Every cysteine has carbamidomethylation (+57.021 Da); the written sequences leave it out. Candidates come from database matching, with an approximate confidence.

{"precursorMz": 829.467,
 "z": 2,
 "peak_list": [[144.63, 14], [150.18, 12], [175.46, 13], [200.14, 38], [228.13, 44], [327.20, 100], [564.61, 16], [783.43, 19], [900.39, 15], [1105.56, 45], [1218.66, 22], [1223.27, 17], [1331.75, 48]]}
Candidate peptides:
  NLVLIFDEIQAGLGR (fairly high)
Mods: none; Elemental formula: C75H124N20O22; Calculated monoisotopic mass: 1656.9199 Da; Bond coverage: 4 of 14; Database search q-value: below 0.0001; Source protein: Acetylornithine and succinylornithine aminotransferase (argD1, A0A060HL43); Species: Nitrososphaera viennensis; Residues the ladder does not order: N1-L2, F6-R15
Labelled peaks:
200.14	a2
228.13	b2
327.20	b3
1105.56	y10
1218.66	y11
1331.75	y12

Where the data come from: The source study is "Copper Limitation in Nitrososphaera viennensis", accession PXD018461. Source species: Nitrososphaera viennensis EN76. Sample details: strain: EN76; material: cells; treatment: copper limitation (TETA chelator); time: 13 days; extract: TRIzol protein extract. Proteolysis was carried out with trypsin. Tandem mass spectra were obtained on Q Exactive Plus. Fragment peaks have been charge-reduced to 1+ wherever their charge could be determined.